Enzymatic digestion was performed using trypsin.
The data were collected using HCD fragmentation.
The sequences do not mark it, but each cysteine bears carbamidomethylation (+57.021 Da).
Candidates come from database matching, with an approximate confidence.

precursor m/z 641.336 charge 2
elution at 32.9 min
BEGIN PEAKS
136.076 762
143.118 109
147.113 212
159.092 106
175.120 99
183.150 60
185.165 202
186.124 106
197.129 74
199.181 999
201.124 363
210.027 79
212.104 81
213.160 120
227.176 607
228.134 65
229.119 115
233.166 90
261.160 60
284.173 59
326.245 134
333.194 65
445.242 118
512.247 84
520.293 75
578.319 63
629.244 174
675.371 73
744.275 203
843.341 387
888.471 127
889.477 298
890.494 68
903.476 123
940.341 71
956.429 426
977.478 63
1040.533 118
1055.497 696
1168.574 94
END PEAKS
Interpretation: ILVCDSKSFGR (firm)
Mods: only the fixed ones
Calculated monoisotopic mass: 1280.6547 Da
Explained intensity: 43%
Bonds covered: 4 of 10
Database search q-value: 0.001
Precursor neutral mass: 1280.657 Da
Annotated peaks:
BEGIN PEAKS
136.076 762 unassigned
143.118 109 unassigned
147.113 212 unassigned
159.092 106 unassigned
175.120 99 y1
183.150 60 unassigned
185.165 202 int LV-CO
186.124 106 unassigned
197.129 74 unassigned
199.181 999 a2
201.124 363 unassigned
210.027 79 unassigned
212.104 81 unassigned
213.160 120 int LV
227.176 607 b2
228.134 65 unassigned
229.119 115 unassigned
233.166 90 unassigned
261.160 60 unassigned
284.173 59 unassigned
326.245 134 b3
333.194 65 unassigned
445.242 118 unassigned
512.247 84 unassigned
520.293 75 unassigned
578.319 63 unassigned
629.244 174 unassigned
675.371 73 unassigned
744.275 203 unassigned
843.341 387 unassigned
888.471 127 unassigned
889.477 298 unassigned
890.494 68 unassigned
903.476 123 unassigned
940.341 71 unassigned
956.429 426 y8
977.478 63 unassigned
1040.533 118 unassigned
1055.497 696 y9
1168.574 94 y10
END PEAKS